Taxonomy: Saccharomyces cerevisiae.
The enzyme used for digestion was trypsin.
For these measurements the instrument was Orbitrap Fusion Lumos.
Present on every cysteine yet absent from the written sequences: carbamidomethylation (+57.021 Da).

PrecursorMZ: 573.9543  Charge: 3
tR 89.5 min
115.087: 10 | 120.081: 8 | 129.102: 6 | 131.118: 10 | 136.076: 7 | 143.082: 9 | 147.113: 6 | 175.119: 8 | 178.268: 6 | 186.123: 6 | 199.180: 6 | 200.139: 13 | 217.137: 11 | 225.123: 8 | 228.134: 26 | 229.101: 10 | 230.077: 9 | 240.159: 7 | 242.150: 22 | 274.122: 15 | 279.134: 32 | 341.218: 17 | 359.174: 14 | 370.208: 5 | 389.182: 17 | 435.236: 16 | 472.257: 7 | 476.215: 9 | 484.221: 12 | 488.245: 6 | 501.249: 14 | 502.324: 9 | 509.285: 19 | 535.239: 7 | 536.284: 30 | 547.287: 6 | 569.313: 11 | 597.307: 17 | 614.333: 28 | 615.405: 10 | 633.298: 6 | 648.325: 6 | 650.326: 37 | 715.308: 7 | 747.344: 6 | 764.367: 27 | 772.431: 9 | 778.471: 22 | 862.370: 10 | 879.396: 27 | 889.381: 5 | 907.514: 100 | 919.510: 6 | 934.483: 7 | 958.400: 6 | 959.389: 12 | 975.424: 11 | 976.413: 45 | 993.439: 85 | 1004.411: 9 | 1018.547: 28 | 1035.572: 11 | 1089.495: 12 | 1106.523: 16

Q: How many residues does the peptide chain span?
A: It has 15 residues.

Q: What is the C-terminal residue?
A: Tyrosine, i.e. Y.

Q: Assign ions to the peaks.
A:
a2+	115.087
immonium Y	136.076
b2+	143.082
int LN-CO	200.139
int LN	228.134
int ND	230.077
b3+	274.122
y2+	279.134
int LNL	341.218
int MLN	359.174
y3+	435.236
int MLNL	472.257
b5-NH3+	484.221
b5+	501.249
y4+	536.284
b6-NH3+	597.307
b6+	614.333
y5-NH3+	633.298
y5+	650.326
y6-NH3+	747.344
y6+	764.367
y7-NH3+	862.370
y7+	879.396
y8-H2O+	975.424
y8-NH3+	976.413
y8+	993.439
y9-NH3+	1089.495
y9+	1106.523

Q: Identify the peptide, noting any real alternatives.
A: AAMLNLINDNNTRPY - almost certain, 99%

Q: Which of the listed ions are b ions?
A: b2, b3, b5 and b6.

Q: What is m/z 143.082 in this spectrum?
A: Peak at m/z 143.082, assigned b2+: the first 2 residues (AA), charge 1+.

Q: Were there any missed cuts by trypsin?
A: It has none.

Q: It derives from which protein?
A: Condensin complex subunit 3 (YCG1, Q06680), residues 225 to 239.